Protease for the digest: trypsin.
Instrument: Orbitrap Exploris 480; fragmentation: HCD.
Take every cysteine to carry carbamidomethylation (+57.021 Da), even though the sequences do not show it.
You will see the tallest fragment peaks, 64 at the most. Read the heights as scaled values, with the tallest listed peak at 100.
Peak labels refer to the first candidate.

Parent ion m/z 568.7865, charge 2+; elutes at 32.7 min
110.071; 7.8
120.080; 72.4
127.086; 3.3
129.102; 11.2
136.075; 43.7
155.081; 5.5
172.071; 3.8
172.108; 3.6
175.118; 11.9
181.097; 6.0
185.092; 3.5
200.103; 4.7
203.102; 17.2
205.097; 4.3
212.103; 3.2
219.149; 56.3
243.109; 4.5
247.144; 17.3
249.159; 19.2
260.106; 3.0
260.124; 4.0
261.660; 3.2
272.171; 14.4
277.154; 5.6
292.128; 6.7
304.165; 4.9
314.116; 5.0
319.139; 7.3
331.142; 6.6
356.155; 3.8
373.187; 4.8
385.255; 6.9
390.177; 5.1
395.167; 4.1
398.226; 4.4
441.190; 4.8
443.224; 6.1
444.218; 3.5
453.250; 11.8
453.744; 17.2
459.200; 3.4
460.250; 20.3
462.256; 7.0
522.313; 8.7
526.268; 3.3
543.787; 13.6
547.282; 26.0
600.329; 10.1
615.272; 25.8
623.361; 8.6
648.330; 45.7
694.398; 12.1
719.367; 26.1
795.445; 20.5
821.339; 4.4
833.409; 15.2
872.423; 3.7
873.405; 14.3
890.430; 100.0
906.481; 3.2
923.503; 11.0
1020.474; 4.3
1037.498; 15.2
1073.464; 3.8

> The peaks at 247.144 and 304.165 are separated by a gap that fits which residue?
The peaks are 57.021 apart, matching glycine (G) with residue mass 57.021.

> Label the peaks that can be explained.
175.118 y1 +R, 460.250 y4 +PST, 547.282 y5 +S, 648.330 y6 +T, 719.367 y7 +A, 833.409 y8 +N, 890.430 y9 +G, 1037.498 y10 +F, 247.144 b2 +VF, 304.165 b3 +G, 443.224 y4-NH3, 872.423 y9-H2O, 873.405 y9-NH3, 1020.474 y10-NH3, 219.149 a2, 172.071 int. GN, 185.092 int. SP, 205.097 int. FG, 243.109 int. GNA, 260.124 int. ATS, 319.139 int. FGN, 390.177 int. FGNA, 120.080 immonium F

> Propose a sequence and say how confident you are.
VFGNATSPSTR
Est. probability: 99%

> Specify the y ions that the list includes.
y1, y4, y5, y6, y7, y8, y9 and y10.

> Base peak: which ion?
m/z 890.430 is assigned as y9, that is, the last 9 residues (GNATSPSTR), charge 1+.

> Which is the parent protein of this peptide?
glutathione transferase (HID58_031608, A0ABQ8BUX3, Brassica napus), residues 213 to 223; it is shared, with other genes numbering 2.